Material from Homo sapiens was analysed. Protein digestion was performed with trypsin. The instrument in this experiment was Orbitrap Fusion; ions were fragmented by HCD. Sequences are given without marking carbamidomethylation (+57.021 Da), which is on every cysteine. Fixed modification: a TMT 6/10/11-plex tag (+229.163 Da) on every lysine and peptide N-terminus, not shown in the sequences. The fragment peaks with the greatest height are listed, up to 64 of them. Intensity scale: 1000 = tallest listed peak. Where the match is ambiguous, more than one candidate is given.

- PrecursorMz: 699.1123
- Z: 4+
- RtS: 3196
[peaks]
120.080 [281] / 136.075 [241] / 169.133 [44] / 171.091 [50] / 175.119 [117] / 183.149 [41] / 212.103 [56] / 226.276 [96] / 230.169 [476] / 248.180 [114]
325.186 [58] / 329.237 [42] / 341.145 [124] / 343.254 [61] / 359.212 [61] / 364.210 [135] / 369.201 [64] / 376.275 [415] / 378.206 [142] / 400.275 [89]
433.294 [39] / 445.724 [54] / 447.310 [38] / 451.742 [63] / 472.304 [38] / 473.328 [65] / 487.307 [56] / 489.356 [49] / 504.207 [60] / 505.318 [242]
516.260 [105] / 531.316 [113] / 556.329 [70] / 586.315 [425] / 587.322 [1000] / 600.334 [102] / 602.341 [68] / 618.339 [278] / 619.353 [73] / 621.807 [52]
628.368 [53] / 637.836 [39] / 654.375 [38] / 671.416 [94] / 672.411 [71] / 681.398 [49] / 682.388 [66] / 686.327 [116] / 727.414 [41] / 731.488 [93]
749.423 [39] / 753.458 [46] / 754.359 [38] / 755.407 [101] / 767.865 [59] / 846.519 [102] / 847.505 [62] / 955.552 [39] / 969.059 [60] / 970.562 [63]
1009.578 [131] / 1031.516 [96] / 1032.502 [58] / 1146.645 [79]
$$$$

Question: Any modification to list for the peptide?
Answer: No modifications to list.

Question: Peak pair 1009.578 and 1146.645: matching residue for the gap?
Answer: Observed 137.067, residue mass 137.059, matched to histidine (H).

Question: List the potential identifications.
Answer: VAMSHFEPNEYIHYDLLEK
Assignment confidence: confident, 99%

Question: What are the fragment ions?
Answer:
230.169  intact tag
376.275  y1+
120.080  imm. F
618.339  b4+
505.318  y2+
136.075  imm. Y
378.206  b5++
1009.578  y6+
341.145  int EPN
686.327  b10++
531.316  b3+
516.260  b7++
600.334  b4-H2O+
846.519  y5+
755.407  b5+
1031.516  b7+
731.488  y4+
400.275  b2+
1146.645  y7+
369.201  b5-H2O++
451.742  b6++
504.207  int PNEY
767.865  b11++
487.307  y2-H2O+
212.103  int PN
621.807  b9++
329.237  b1+
727.414  a5+

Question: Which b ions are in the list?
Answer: b1, b2, b3, b4, b5, b6, b7, b9, b10 and b11.